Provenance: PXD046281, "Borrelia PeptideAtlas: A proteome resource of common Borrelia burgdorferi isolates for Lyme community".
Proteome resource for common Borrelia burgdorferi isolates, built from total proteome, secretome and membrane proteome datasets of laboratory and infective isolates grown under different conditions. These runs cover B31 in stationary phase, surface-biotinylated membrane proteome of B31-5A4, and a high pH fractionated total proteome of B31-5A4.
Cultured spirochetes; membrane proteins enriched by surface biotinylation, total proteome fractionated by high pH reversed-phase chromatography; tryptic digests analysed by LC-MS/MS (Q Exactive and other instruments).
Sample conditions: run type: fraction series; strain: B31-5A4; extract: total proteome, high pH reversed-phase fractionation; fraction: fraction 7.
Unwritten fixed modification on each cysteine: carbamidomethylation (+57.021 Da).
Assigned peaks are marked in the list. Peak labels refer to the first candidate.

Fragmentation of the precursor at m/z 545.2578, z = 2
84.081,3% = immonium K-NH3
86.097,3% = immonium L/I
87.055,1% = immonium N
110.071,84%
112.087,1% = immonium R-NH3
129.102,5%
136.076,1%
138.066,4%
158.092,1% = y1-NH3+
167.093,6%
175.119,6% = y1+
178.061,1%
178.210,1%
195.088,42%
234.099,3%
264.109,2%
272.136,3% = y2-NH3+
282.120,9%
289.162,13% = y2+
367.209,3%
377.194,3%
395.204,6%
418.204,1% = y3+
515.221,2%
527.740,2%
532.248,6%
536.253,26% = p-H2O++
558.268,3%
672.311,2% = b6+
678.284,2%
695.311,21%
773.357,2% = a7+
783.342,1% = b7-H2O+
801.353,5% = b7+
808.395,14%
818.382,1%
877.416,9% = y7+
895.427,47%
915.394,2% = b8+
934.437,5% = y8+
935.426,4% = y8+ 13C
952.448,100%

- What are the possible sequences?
  - [Acetyl]-IGEN[Deamidated]SKENR (0.90)

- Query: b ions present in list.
  b6, b7 and b8.